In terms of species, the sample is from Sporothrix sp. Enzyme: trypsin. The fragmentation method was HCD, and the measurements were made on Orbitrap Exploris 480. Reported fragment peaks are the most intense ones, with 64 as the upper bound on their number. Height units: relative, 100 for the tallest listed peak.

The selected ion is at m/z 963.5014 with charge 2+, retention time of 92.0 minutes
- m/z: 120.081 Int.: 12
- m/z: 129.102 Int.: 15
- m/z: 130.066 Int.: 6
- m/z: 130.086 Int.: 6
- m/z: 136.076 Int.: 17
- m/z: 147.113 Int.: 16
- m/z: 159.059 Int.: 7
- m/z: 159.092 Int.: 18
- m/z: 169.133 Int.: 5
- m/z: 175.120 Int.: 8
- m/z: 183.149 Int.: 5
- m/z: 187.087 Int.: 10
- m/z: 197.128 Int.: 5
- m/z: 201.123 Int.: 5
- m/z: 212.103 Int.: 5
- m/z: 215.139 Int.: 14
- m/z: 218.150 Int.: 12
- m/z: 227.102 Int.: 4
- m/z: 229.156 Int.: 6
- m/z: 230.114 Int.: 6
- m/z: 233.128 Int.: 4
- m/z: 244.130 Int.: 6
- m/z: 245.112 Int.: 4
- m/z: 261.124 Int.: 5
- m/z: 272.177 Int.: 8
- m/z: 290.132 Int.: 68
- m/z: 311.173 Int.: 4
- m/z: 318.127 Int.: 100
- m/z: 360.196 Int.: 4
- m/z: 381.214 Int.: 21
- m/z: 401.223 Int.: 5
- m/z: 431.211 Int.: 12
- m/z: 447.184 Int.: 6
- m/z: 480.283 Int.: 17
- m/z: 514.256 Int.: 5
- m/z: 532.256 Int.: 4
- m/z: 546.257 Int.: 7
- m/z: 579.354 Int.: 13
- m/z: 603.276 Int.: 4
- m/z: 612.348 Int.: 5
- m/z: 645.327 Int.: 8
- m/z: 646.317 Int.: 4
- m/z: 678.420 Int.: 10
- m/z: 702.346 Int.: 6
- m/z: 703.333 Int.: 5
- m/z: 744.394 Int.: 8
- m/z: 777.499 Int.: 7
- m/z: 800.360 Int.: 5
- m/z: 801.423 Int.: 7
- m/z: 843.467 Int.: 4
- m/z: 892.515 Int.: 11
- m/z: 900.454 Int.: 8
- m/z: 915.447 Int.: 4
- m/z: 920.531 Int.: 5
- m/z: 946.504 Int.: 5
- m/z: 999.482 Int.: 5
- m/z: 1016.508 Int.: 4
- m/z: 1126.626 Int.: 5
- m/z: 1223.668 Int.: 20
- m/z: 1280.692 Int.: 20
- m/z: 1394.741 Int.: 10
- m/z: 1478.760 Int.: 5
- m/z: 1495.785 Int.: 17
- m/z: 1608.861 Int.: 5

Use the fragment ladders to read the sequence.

Precursor at m/z 963.5014 and 2+, hence neutral mass 1924.988 Da.

y ladder, read from the C-terminal end, beginning with water plus a proton (19.018):
y1 147.113: +128.095 = K
y2 218.150: +71.037 = A
y3 381.214: +163.064 = Y
y4 480.283: +99.069 = V
y5 579.354: +99.071 = V
y6 678.420: +99.066 = V
y7 777.499: +99.079 = V
y8 892.515: +115.016 = D
y10 1126.626: +234.111 = a gap (could be A + Y, or F + S, or H + P, in either order)
y11 1223.668: +97.042 = P
y12 1280.692: +57.024 = G
y13 1394.741: +114.049 = N
y14 1495.785: +101.044 = T
y15 1608.861: +113.076 = L/I
MH+ minus the last y ion: 317.13 = a gap (could be M + W, in either order)

b series (read from the N-terminus; start 1.007, a proton):
b2 318.127: +317.120 = a gap (could be M + W, in either order)
b3 431.211: +113.084 = L/I
b4 532.256: +101.045 = T
b6 703.333: +171.077 = a gap (could be G + N, in either order)

The steps fix {317.120}LTNGP{234.111}DVVVVYAK, where a mass stands for residues that they leave open. L stands for leucine or isoleucine, which have the same mass.

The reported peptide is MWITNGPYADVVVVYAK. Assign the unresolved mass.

Gap 317.120 -> MW (317.120)
Gap 234.111 -> YA (234.100)
Calculated mass 1924.976 Da; observed 1924.988 Da.

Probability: 99%
Peaks accounted for: 318.127 (b2+) | 290.132 (a2+) | 381.214 (y3+) | 1223.668 (y11+) | 1280.692 (y12+) | 159.092 (imm(W)) | 1495.785 (y14+) | 480.283 (y4+) | 136.076 (imm(Y)) | 147.113 (y1+) | 129.102 (y1-H2O+) | 215.139 (int(IT)) | 579.354 (y5+) | 431.211 (b3+) | 218.150 (y2+) | 892.515 (y8+) | 1394.741 (y13+) | 678.420 (y6+) | 645.327 (int(PYADVV)) | 546.257 (int(PYADV)) | 777.499 (y7+) | 130.086 (y1-NH3+) | 703.333 (b6+) | 1608.861 (y15+) | 514.256 (b4-H2O+) | 197.128 (int(IT-H2O)) | 261.124 (int(PY)) | 201.123 (y2-NH3+) | 1478.760 (y14-NH3+) | 1126.626 (y10+) | 612.348 (y11++) | 233.128 (int(PY-CO)) | 532.256 (b4+)